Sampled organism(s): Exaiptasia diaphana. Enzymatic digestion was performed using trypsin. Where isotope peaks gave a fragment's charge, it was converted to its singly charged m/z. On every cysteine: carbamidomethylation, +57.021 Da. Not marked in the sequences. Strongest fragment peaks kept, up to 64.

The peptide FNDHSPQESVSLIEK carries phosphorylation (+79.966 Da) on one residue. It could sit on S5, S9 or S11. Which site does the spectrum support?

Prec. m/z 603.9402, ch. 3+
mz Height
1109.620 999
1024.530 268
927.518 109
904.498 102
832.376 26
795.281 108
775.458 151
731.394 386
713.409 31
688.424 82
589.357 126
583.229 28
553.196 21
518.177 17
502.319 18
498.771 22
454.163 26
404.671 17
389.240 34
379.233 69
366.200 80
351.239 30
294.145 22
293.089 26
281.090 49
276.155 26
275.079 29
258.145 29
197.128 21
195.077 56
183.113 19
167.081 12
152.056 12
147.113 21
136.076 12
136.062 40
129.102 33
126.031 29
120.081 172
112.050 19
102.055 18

S5 is the modified position, so the peptide reads FNDHS[Phospho]PQESVSLIEK. The ion evidence from b8²⁺ at 518.177, y7 at 775.458 and y8 at 904.498 matches a modified S5 and not a modification on S9. y5 at 589.357, y7 at 775.458 and y8 at 904.498 will fit S5 but will not fit S11.

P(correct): 99%
Annotation: 102.055 (imm E) | 120.081 (imm F) | 129.102 (y1-H2O) | 147.113 (y1) | 258.145 (y2-H2O) | 276.155 (y2) | 389.240 (y3) | 404.671 (b7-H3PO4²⁺) | 502.319 (y4) | 518.177 (b8²⁺) | 583.229 (b5-H3PO4) | 589.357 (y5) | 688.424 (y6) | 775.458 (y7) | 904.498 (y8)